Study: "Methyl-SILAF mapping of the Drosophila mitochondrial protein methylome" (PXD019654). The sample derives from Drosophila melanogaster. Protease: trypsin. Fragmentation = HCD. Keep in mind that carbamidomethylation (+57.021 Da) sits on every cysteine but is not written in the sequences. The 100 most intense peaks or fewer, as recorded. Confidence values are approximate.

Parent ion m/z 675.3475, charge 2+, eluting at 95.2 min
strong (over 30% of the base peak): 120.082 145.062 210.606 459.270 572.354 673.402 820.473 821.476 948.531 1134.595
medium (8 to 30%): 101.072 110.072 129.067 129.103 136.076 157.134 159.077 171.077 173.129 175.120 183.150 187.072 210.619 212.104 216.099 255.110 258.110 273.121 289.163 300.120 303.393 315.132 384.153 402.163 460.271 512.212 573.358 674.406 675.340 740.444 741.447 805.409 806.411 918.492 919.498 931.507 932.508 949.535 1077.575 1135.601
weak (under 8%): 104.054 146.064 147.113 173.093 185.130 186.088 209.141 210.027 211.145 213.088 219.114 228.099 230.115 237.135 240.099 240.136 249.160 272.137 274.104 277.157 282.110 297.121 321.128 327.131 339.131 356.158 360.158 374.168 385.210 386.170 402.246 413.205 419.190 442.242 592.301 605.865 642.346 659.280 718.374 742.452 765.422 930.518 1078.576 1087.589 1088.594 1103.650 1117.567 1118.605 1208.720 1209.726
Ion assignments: 175.120 = y1, 289.163 = y2, 402.246 = y3, 459.270 = y4, 572.354 = y5, 673.402 = y6, 820.473 = y7, 948.531 = y8, 1077.575 = y9, 1134.595 = y10, 145.062 = b2, 216.099 = b3, 273.121 = b4, 402.163 = b5, 272.137 = y2-NH3, 442.242 = y4-NH3, 930.518 = y8-H2O, 931.507 = y8-NH3, 1117.567 = y10-NH3, 255.110 = b4-H2O, 384.153 = b5-H2O, 512.212 = b6-H2O, 659.280 = b7-H2O, 374.168 = a5, 129.067 = internal GA, 159.077 = internal GE-CO, 186.088 = internal GAG, 187.072 = internal GE, 230.115 = internal EQ-CO, 240.099 = internal EQ-H2O, 258.110 = internal EQ, 297.121 = internal GEQ-H2O, 315.132 = internal GEQ, 386.170 = internal AGEQ, 101.072 = imm Q, 120.082 = imm F, 146.064 = b2 13C, 460.271 = y4 13C, 573.358 = y5 13C, 674.406 = y6 13C, 821.476 = y7 13C, 932.508 = y8-NH3 13C, 949.535 = y8 13C, 1078.576 = y9 13C, 1135.601 = y10 13C
Candidate peptides: {"SGAGEQFTLGLNR": "very high, 99%"}
Bond coverage: 11 of 12